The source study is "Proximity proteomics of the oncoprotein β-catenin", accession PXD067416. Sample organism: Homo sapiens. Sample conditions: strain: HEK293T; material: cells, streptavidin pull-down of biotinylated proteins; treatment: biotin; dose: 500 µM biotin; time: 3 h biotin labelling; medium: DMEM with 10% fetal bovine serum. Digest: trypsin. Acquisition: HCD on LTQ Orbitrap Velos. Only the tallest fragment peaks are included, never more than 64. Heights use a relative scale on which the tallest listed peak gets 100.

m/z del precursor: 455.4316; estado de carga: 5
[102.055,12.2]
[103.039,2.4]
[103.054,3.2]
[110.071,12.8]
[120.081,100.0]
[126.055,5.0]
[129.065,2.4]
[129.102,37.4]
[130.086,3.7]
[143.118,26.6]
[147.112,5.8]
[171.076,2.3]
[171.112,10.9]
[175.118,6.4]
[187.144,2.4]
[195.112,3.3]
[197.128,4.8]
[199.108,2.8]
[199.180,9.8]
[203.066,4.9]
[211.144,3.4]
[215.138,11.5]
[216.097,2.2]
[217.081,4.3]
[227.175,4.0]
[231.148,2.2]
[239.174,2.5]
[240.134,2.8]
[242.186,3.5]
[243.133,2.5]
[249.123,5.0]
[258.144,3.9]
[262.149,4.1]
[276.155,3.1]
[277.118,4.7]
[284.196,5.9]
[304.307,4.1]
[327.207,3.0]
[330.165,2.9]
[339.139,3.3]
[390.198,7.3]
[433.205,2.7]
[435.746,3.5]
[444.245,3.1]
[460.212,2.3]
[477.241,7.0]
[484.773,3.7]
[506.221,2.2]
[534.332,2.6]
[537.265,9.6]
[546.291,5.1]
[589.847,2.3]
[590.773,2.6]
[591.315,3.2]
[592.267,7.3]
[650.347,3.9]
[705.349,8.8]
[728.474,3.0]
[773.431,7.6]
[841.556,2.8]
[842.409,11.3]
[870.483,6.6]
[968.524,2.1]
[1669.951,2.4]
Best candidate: IKSDFFELLSNHHLDSQSR
Est. probability: 0.99
Intensity explained: 44% | Protein match: Transcription elongation regulator 1 (TCERG1, O14776) | Protein positions: 795-813 | Organism: Homo sapiens | Precursor neutral mass: 2272.122 Da | Order not shown by the fragments: I1-K2, S3-D4, F6-L9, S10-H12, S16-Q17
Fragment ions:
E immonium: 102.06
H immonium: 110.07
F immonium: 120.08
y(1): 175.12
b(2): 242.19
y(2): 262.15
internal SNH: 339.14
b(4): 444.25
y(4)-NH3: 460.21
y(4): 477.24
internal FFEL: 537.27
y(10)^2: 590.77
b(5): 591.32
y(5): 592.27
y(6): 705.35
y(7): 842.41